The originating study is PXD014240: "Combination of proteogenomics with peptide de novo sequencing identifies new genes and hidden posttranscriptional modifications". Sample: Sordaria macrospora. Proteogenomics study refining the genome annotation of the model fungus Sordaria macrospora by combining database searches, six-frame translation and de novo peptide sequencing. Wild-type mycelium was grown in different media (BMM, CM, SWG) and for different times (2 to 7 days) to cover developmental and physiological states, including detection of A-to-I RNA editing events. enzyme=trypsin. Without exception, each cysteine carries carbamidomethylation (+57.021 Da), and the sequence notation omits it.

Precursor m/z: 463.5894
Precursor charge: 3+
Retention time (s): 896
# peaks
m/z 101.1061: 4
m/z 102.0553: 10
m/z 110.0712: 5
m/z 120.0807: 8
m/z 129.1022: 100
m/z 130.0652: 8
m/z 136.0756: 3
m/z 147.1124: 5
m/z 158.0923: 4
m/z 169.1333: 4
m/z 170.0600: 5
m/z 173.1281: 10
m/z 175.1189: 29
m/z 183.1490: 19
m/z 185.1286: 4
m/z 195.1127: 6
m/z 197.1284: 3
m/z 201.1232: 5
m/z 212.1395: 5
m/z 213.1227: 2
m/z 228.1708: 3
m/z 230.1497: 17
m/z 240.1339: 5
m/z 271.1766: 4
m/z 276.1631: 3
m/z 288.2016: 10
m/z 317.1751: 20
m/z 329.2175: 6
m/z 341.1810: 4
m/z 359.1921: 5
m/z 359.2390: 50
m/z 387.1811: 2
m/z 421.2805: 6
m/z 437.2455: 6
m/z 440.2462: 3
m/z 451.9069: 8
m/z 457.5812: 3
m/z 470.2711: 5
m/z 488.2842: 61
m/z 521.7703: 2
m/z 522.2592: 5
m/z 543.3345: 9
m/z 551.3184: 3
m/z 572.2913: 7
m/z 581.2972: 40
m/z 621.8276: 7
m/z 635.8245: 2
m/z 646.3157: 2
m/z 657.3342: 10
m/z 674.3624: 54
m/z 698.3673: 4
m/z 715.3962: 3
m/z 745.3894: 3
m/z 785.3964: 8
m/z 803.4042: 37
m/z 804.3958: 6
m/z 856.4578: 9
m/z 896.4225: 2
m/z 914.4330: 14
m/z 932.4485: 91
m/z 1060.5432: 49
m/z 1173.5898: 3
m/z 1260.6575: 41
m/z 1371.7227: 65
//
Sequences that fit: {"KVTKEEWEAIR": 0.99}
PTMs: none
Calculated monoisotopic mass: 1387.7460 Da
Share of listed intensity explained: 65%
Fragment annotation: y7 932.45; y4 488.28; y5 674.36; y3 359.24; y8 1060.54; y10 1260.66; y9^2+ 581.30; y6 803.40; y1 175.12; int. TK 230.15; y7-H2O 914.43; imm E 102.06; y2 288.20; int. VT-CO 173.13; y5-NH3 657.33; y6-H2O 785.40; y10-H2O^2+ 621.83; y9-H2O^2+ 572.29; b3 329.22; y4-H2O 470.27; int. TK-H2O 212.14; int. VT 201.12; int. TKE 359.19; y8-NH3^2+ 522.26; int. TKE-H2O 341.18; b6-NH3 698.37; int. AI 185.13; y1-NH3 158.09; y2-NH3 271.18; a1 101.11; b2 228.17; b6 715.40; prec-H2O^3+ 457.58; y8-H2O^2+ 521.77